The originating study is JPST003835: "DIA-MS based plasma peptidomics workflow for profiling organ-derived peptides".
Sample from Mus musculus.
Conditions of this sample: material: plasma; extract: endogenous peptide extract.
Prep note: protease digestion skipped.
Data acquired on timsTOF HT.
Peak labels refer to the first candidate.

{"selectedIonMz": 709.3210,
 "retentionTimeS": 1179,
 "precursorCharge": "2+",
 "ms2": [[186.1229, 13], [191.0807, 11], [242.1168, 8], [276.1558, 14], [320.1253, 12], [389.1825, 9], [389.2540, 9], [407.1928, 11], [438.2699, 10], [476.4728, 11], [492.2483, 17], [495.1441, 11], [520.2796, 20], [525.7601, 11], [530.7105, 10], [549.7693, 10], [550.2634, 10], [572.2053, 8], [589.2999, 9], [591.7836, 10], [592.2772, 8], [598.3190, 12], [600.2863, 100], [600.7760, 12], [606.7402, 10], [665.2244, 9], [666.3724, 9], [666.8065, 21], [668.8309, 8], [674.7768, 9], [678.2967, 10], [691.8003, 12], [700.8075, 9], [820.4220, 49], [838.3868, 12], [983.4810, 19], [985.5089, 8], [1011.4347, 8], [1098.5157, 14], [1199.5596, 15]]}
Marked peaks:
y2	276.16
y3	407.19
y4	520.28
y7	820.42
y8	983.48
y8++	492.25
y9	1098.52
y9++	549.77
y10	1199.56
y10++	600.29
b3	320.13
b9	1011.43
y3-H2O	389.18
precursor-NH3++	700.81
GK internal	186.12
Peptide: SMTDYGKDLMEK
Estimated confidence: firm
Alternative assignments: none in contention
Calculated mass: 1416.6265 Da | Precursor mass error: +0.7 ppm | Explained intensity: 55% | Cleavages seen: 7 of 11 | Source protein: Apolipoprotein A-II (Apoa2, P09813) | Order not shown by the fragments: S1-M2, G6-D8, E11-K12